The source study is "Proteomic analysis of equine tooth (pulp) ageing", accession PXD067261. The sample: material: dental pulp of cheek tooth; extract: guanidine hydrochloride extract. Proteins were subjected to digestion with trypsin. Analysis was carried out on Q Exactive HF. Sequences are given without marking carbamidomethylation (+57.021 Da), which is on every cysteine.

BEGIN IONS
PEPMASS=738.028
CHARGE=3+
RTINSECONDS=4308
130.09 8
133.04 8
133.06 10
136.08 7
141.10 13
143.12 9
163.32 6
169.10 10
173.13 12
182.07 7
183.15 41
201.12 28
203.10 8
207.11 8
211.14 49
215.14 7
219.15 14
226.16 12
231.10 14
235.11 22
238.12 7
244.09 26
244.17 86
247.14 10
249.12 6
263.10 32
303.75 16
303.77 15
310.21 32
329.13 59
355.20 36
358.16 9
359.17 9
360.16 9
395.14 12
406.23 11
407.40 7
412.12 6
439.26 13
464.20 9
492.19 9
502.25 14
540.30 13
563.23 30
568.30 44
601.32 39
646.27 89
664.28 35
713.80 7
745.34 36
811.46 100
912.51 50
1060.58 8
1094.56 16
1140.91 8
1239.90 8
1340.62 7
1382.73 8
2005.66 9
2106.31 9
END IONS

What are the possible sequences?
1. PACYATVFDQFTPLVEEPK | 99%

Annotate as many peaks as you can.
130.09 [y1-17], 133.04 [imm. C(cam)], 136.08 [imm. Y], 141.10 [a2], 169.10 [b2], 173.13 [int. TV-28], 183.15 [int. PL-28], 201.12 [int. TV], 207.11 [int. YA-28], 211.14 [int. PL], 219.15 [int. VF-28], 226.16 [y2-18], 235.11 [int. YA], 244.09 [int. DQ], 244.17 [y2], 247.14 [int. VF], 249.12 [int. FT], 263.10 [int. FD], 310.21 [int. PLV], 329.13 [b3], 355.20 [y3-18], 358.16 [int. VEE], 395.14 [int. ACY], 406.23 [y7^2], 439.26 [int. PLVE], 464.20 [a4], 492.19 [b4], 502.25 [y4], 563.23 [b5], 568.30 [int. PLVEE], 601.32 [y5], 646.27 [b6-18], 664.28 [b6], 745.34 [b7-18], 811.46 [y7], 912.51 [y8]